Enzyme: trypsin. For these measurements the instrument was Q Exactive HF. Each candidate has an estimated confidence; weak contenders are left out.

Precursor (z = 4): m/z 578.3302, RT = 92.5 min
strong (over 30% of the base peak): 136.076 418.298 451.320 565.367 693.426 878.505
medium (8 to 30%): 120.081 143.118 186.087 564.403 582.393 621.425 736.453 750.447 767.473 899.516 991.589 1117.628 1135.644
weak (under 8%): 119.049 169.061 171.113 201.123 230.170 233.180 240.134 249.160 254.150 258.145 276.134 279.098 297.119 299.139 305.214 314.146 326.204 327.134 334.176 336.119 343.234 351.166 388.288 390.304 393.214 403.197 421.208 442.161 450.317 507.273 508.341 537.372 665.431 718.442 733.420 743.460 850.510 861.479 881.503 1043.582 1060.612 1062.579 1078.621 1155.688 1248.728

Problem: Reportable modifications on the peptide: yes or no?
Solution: Yes, it has a TMTpro tag on the N-terminus and a TMTpro tag on K15.

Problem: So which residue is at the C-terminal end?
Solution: Lysine, K.

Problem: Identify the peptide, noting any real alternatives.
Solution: (tmtpro)-LFQGQLSGLYYDGLK(tmtpro) 99%

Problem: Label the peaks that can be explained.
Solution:
451.320 → y1
136.076 → Y immonium
878.505 → b5
565.367 → b2
693.426 → b3
418.298 → b1
750.447 → b4
120.081 → F immonium
621.425 → y3
736.453 → y4
991.589 → b6
1135.644 → b8
1117.628 → b8-H2O
186.087 → int QG
564.403 → y2
899.516 → y5
143.118 → int GL-CO
258.145 → int LSG
305.214 → tag ion
1248.728 → b9
299.139 → int YY-CO
1078.621 → b7
279.098 → int YD
240.134 → int LSG-H2O
1060.612 → b7-H2O
390.304 → a1
850.510 → a5
861.479 → b5-NH3
336.119 → int YDG
1062.579 → y6
442.161 → int YYD
665.431 → a3
276.134 → int FQ
537.372 → a2
881.503 → y5-H2O
421.208 → int SGLY
718.442 → y4-H2O
171.113 → int GL
733.420 → b4-NH3
327.134 → int YY
334.176 → int GLY
201.123 → int LS
314.146 → int QGQ

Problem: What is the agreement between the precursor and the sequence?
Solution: Computed m/z 578.3302, giving 0.0 ppm error.